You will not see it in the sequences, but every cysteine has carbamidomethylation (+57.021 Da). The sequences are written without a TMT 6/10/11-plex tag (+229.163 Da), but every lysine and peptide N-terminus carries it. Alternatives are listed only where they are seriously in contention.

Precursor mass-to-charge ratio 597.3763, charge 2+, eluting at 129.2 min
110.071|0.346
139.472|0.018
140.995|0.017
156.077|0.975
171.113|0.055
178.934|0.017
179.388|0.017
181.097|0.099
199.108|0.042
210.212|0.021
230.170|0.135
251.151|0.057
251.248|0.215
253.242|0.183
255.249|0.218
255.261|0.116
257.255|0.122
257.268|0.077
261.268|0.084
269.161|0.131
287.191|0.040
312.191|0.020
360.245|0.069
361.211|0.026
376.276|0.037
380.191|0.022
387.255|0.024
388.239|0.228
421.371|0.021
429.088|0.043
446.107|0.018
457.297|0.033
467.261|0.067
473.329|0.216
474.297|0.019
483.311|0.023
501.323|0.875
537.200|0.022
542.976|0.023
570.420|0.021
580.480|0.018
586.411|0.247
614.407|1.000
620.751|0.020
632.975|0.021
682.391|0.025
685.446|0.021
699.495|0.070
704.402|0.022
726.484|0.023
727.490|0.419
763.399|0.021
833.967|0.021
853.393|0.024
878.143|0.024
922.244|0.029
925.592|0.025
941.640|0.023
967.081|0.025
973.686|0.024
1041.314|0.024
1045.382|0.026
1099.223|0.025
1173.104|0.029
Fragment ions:
  156.08 y1 +H
  269.16 y2 +L
  467.26 y4 +PT
  287.19 b1 +G
  388.24 b2 +T
  501.32 b3 +L
  614.41 b4 +I
  727.49 b5 +I
  925.59 b7 +PT
  251.15 y2-H2O
  483.31 b3-H2O
  360.25 a2
  473.33 a3
  586.41 a4
  699.50 a5
  171.11 int(PT-CO)
  181.10 int(PT-H2O)
  199.11 int(PT)
  312.19 int(IPT)
  110.07 Imm-H
  230.17 whole tag
Matches: {"GTLIIPTLH": 0.99}
Mods: only the fixed ones; Elemental formula: C53[13C]4H97N12[15N]O14; Share of listed intensity explained: 73%; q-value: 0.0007; Source protein: Cytochrome P450 2J2-like (A0A3Q2CA23); Residues: 394-402; Neutral mass: 1192.738 Da; Peptide ends: one end was not made by the enzyme

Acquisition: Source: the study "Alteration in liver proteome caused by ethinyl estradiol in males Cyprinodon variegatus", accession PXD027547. In terms of species, the sample is from Cyprinodon variegatus. The sample: run type: fraction series; material: liver; sex: male; TMT mix: 5 ethinyl estradiol 100 ng/L pools and 5 solvent control (DMSO) pools; time: 7 days exposure. Proteins were proteolysed with trypsin. Instrument of acquisition: LTQ Orbitrap Elite.